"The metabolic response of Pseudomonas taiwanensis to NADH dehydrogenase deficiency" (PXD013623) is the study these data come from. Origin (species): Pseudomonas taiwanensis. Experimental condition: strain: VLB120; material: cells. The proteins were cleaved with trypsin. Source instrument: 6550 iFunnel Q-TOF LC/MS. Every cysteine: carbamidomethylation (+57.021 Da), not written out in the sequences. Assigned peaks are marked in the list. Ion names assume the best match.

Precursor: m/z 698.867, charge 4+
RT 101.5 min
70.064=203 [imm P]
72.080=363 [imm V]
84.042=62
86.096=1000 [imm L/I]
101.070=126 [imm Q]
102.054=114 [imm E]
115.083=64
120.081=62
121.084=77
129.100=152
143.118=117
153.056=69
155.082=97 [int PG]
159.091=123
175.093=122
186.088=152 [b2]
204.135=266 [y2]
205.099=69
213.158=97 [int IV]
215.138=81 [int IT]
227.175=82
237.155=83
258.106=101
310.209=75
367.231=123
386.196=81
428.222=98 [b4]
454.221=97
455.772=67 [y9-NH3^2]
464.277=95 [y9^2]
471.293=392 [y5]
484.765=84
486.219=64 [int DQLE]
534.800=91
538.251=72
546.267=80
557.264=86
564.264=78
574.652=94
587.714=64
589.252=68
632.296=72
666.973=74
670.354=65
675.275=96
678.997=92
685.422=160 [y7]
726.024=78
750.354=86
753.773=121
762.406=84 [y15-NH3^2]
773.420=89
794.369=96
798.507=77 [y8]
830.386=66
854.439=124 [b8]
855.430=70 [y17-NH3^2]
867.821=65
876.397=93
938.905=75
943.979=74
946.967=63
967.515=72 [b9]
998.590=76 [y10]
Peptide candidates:
  NALEQLGQIVADQLEN[Deamidated]GAEITLPGIGK | more likely than not